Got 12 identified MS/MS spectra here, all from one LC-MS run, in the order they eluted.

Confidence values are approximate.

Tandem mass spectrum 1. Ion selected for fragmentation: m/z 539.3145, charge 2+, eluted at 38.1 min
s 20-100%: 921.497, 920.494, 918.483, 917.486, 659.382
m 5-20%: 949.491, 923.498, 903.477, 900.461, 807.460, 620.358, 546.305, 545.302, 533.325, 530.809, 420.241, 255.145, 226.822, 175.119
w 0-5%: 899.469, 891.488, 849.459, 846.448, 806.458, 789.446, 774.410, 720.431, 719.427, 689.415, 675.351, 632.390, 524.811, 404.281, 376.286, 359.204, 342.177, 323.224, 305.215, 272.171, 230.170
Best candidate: (+304.21)-VESVSPR 0.90
Chemical formula: C40[13C]7H81N11[15N]2O15 | Error: -0.6 ppm | Backbone bonds with an ion: 6 of 6 | Measured neutral mass: 1076.614 Da
Marked peaks: 175.119 -> y1; 255.145 -> y2-NH3; 272.171 -> y2; 305.215 -> cleaved tag; 342.177 -> y3-NH3; 359.204 -> y3; 376.286 -> a1; 404.281 -> b1; 533.325 -> b2; 545.302 -> y5; 620.358 -> b3; 719.427 -> b4; 806.458 -> b5

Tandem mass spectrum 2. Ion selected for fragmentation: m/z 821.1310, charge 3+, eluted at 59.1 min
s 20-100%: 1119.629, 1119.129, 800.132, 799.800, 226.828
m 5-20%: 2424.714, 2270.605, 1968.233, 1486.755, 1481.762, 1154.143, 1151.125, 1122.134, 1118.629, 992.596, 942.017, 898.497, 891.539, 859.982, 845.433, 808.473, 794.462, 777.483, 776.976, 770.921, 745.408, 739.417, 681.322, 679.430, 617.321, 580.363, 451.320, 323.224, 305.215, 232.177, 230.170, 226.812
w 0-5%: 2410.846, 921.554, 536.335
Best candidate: (+304.21)-NM(+15.99)DIDK(+304.21)QALEVEK(+304.21) 0.90
Chemical formula: C88[13C]21H184N20[15N]6O34S | Error: -0.2 ppm | Backbone bonds with an ion: 8 of 12 | Measured neutral mass: 2460.371 Da
Marked peaks: 305.215 -> cleaved tag; 451.320 -> y1; 580.363 -> y2; 617.321 -> b3-CH4SO; 679.430 -> y3; 681.322 -> b3; 770.921 -> b8²⁺; 776.976 -> y8²⁺; 777.483 -> y8²⁺ 13C; 799.800 -> parent-CH4SO³⁺; 800.132 -> parent-CH4SO³⁺ 13C; 808.473 -> y4; 845.433 -> b5-CH4SO; 921.554 -> y5; 992.596 -> y6

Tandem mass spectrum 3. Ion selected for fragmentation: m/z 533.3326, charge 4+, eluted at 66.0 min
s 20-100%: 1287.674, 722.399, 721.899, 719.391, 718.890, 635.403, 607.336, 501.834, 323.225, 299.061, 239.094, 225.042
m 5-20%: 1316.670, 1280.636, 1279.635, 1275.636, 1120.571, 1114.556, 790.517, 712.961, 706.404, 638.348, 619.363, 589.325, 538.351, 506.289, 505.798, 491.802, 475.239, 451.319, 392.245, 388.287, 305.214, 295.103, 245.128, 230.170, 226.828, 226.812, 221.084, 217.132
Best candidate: (+304.21)-SNTVPFLK(+304.21)PSK(+304.21) 0.99
Chemical formula: C80[13C]21H167N17[15N]6O25 | Error: -0.8 ppm | Backbone bonds with an ion: 7 of 10 | Measured neutral mass: 2129.301 Da
Marked peaks: 305.214 -> cleaved tag; 392.245 -> b1; 451.319 -> y1; 506.289 -> b2; 538.351 -> y2; 589.325 -> b3-H2O; 607.336 -> b3; 635.403 -> y3; 706.404 -> b4; 712.961 -> y7²⁺

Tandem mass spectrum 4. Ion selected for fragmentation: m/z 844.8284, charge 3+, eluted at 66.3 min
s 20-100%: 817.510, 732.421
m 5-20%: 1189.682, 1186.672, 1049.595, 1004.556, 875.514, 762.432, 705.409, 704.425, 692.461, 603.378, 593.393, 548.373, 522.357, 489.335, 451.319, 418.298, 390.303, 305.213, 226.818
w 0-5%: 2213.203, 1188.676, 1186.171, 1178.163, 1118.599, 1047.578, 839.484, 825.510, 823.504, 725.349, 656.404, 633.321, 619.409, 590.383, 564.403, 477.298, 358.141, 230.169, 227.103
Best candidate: (+304.21)-LTHIYDK(+304.21)NNNFLK(+304.21) 0.99
Chemical formula: C98[13C]21H189N23[15N]6O30 | Error: -1.9 ppm | Backbone bonds with an ion: 6 of 12 | Measured neutral mass: 2531.463 Da
Marked peaks: 305.213 -> cleaved tag; 390.303 -> a1; 418.298 -> b1; 451.319 -> y1; 564.403 -> y2; 656.404 -> b3; 825.510 -> y4; 1047.578 -> b6

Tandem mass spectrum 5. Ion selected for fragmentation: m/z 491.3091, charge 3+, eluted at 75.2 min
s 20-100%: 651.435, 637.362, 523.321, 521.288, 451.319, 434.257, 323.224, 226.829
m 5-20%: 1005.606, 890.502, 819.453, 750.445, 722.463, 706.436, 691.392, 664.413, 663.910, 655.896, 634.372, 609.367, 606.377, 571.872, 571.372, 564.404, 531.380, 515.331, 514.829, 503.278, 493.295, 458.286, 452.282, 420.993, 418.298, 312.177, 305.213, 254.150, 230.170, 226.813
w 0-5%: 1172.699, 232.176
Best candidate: (+304.21)-FANLASIK(+304.21) 0.99
Chemical formula: C56[13C]14H116N12[15N]4O17 | Error: -0.1 ppm | Backbone bonds with an ion: 7 of 7 | Measured neutral mass: 1470.905 Da
Marked peaks: 305.213 -> cleaved tag; 451.319 -> y1; 452.282 -> b1; 523.321 -> b2; 564.404 -> y2; 609.367 -> a3; 637.362 -> b3; 651.435 -> y3; 750.445 -> b4; 890.502 -> b6-H2O

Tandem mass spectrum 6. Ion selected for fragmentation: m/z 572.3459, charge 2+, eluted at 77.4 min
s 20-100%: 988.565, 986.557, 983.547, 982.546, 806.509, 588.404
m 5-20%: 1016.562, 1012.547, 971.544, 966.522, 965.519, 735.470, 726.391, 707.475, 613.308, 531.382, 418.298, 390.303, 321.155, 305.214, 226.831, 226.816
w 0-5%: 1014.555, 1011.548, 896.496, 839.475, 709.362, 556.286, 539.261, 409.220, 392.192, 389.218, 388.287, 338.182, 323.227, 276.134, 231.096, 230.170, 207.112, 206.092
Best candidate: (+304.21)-LLGFAYR 0.99
Chemical formula: C49[13C]7H87N11[15N]2O12 | Error: -0.0 ppm | Backbone bonds with an ion: 5 of 6 | Measured neutral mass: 1142.677 Da
Marked peaks: 276.134 -> internal-GFA; 305.214 -> cleaved tag; 321.155 -> y2-NH3; 338.182 -> y2; 389.218 -> internal-LGFA; 390.303 -> a1; 392.192 -> y3-NH3; 409.220 -> y3; 418.298 -> b1; 531.382 -> b2; 539.261 -> y4-NH3; 556.286 -> y4; 588.404 -> b3; 613.308 -> y5; 707.475 -> a4; 709.362 -> y6-NH3; 726.391 -> y6; 735.470 -> b4; 806.509 -> b5

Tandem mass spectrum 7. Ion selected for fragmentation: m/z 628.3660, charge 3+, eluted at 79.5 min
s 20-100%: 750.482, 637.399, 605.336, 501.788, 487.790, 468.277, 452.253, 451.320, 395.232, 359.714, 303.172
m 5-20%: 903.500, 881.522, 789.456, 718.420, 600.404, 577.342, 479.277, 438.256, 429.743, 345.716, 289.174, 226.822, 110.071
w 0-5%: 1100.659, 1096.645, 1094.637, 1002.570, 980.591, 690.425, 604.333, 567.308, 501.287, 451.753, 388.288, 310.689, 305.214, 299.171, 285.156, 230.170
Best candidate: (+304.21)-YHIANVMLWK(+304.21) 0.85; (+304.21)-YHIANVMIWK(+304.21) 0.10
These differ only by I and L, which have the same mass.
Chemical formula: C77[13C]14H141N17[15N]4O19S | Error: -1.2 ppm | Backbone bonds with an ion: 9 of 9 | Measured neutral mass: 1882.076 Da
Marked peaks under the best match: 110.071 -> imm. H; 285.156 -> internal-ANV; 299.171 -> internal-IAN; 303.172 -> b2²⁺; 305.214 -> cleaved tag; 310.689 -> y2-NH3²⁺; 359.714 -> b3²⁺; 395.232 -> b4²⁺; 451.320 -> y1; 452.253 -> b5²⁺; 468.277 -> b1; 501.788 -> b6²⁺; 567.308 -> b7²⁺; 577.342 -> a2; 605.336 -> b2; 637.399 -> y2; 690.425 -> a3; 718.420 -> b3; 750.482 -> y3; 789.456 -> b4; 881.522 -> y4; 903.500 -> b5; 980.591 -> y5; 1002.570 -> b6; 1094.637 -> y6

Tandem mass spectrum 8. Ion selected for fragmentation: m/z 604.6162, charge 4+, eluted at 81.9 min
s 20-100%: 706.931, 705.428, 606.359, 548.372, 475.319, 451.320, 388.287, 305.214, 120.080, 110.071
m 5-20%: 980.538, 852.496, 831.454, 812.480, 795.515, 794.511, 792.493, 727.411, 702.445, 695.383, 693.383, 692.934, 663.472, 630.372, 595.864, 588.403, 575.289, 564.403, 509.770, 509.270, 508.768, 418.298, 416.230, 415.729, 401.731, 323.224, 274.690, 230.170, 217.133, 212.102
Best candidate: (+304.21)-IGMVFQK(+304.21)PNPFPK(+304.21) 0.99
Chemical formula: C96[13C]21H186N20[15N]6O25S | Error: +1.1 ppm | Backbone bonds with an ion: 9 of 12 | Measured neutral mass: 2414.436 Da
Marked peaks: 120.080 -> imm. F; 212.102 -> internal-PN; 274.690 -> y2²⁺; 305.214 -> cleaved tag; 418.298 -> b1; 451.320 -> y1; 475.319 -> b2; 548.372 -> y2; 606.359 -> b3; 705.428 -> b4; 706.931 -> b7²⁺; 792.493 -> y4; 812.480 -> b9²⁺; 852.496 -> b5

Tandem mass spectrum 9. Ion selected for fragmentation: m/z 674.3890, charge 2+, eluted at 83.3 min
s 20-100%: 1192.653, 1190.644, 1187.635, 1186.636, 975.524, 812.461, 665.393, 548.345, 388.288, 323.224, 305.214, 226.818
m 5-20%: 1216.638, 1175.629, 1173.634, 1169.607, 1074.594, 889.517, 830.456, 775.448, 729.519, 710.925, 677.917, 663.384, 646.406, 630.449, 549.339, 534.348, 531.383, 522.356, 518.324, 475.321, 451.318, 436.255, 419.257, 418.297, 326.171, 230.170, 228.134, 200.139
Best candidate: (+304.21)-NVFFYVVR 0.90
Chemical formula: C60[13C]7H99N13[15N]2O14 | Error: -2.7 ppm | Backbone bonds with an ion: 6 of 7 | Measured neutral mass: 1346.763 Da
Marked peaks: 305.214 -> cleaved tag; 419.257 -> b1; 518.324 -> b2; 665.393 -> b3; 812.461 -> b4; 830.456 -> y6; 975.524 -> b5; 1074.594 -> b6

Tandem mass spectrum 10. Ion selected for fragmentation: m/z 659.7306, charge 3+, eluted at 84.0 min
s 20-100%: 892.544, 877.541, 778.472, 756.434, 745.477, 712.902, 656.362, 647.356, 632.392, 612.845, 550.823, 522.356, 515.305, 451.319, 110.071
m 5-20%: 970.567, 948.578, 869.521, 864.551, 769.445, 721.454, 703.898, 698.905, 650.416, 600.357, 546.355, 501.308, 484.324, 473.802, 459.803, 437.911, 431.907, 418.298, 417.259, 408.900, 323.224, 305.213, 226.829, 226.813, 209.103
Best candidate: (+304.21)-IVDLFHAVGAQAK(+304.21) 0.99
Chemical formula: C79[13C]14H151N19[15N]4O23 | Error: -0.2 ppm | Backbone bonds with an ion: 11 of 12 | Measured neutral mass: 1976.170 Da
Marked peaks: 110.071 -> imm. H; 209.103 -> internal-HA; 305.213 -> cleaved tag; 418.298 -> b1; 451.319 -> y1; 515.305 -> b6²⁺; 522.356 -> y2; 550.823 -> b7²⁺; 600.357 -> b8²⁺; 632.392 -> b3; 650.416 -> y3; 721.454 -> y4; 745.477 -> b4; 778.472 -> y5; 864.551 -> a5; 877.541 -> y6; 892.544 -> b5; 948.578 -> y7

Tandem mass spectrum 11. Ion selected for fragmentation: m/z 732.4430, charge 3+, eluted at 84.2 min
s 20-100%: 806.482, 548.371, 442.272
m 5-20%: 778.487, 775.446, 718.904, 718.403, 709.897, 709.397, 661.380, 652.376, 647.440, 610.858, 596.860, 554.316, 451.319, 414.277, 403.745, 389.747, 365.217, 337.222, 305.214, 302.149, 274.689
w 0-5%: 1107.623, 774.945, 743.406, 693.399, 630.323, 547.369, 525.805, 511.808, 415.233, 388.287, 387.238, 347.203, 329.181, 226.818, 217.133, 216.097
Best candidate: (+304.21)-HPPGIPFGITNLVPK(+304.21) 0.99
Chemical formula: C92[13C]14H169N21[15N]4O24 | Error: -2.4 ppm | Backbone bonds with an ion: 11 of 14 | Measured neutral mass: 2194.307 Da
Marked peaks: 216.097 -> internal-TN; 274.689 -> y2²⁺; 302.149 -> internal-PFG; 305.214 -> cleaved tag; 329.181 -> internal-ITN; 347.203 -> b4²⁺; 365.217 -> internal-PPGI; 403.745 -> b5²⁺; 414.277 -> a1; 415.233 -> internal-GIPF; 442.272 -> b1; 451.319 -> y1; 525.805 -> b7²⁺; 548.371 -> y2; 554.316 -> b8²⁺; 610.858 -> b9²⁺; 630.323 -> internal-PFGITN; 647.440 -> y3; 652.376 -> b10-H2O²⁺; 661.380 -> b10²⁺; 693.399 -> b4; 709.397 -> b11-H2O²⁺; 709.897 -> b11-H2O²⁺ 13C; 718.403 -> b11²⁺; 718.904 -> b11²⁺ 13C; 774.945 -> b12²⁺; 775.446 -> b12²⁺ 13C; 778.487 -> a5; 806.482 -> b5; 1107.623 -> b8

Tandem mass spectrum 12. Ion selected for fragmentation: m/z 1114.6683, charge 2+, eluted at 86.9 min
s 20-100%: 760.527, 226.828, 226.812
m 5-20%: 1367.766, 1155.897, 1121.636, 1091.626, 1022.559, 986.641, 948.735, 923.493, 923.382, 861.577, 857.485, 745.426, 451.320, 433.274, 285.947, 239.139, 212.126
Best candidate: (+304.21)-QQSQFVVFVTPIVK(+304.21) 0.99
Chemical formula: C93[13C]14H172N20[15N]4O26 | Error: -0.2 ppm | Backbone bonds with an ion: 7 of 13 | Measured neutral mass: 2227.322 Da
Marked peaks: 433.274 -> b1; 451.320 -> y1; 760.527 -> y4; 861.577 -> y5; 923.493 -> b5; 1022.559 -> b6; 1121.636 -> b7; 1367.766 -> b9

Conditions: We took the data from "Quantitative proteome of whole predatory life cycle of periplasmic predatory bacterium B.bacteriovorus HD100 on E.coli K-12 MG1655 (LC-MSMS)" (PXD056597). The biological material was derived from Bdellovibrio bacteriovorus HD100. Recorded for this sample: strain: HD100 and K-12 MG1655; material: cell pellet; genotype: wild type; medium: Ca/HEPES buffer. Protease for the digest: trypsin. Data acquired on Orbitrap Fusion Lumos.